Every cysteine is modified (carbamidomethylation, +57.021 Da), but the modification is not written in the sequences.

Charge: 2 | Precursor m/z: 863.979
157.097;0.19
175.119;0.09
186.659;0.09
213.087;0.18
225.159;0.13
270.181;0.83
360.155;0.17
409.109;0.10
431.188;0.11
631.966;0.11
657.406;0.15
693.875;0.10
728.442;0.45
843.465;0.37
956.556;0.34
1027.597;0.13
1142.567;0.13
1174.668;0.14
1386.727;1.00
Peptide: GVLAPDFALDAGLAQLR
Estimated confidence: 99%
Could also be: nothing close
Mods: none; Theoretical neutral mass: 1725.9414 Da; Residues whose order the peaks leave open: G1-V2, P5-D6, G12-L16
Peak annotations: 1386.73 y13 | 270.18 b3 | 728.44 y7 | 843.47 y8 | 956.56 y9 | 157.10 b2 | 213.09 int. PD | 360.16 int. PDF | 657.41 y6 | 1174.67 y11 | 1027.60 y10 | 693.88 y13^2 | 175.12 y1

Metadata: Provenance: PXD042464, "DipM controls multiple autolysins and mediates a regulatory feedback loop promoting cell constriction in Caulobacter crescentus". Sampled organism(s): Caulobacter vibrioides. Enzyme: trypsin. How were the spectra acquired? On Q Exactive Plus, using HCD.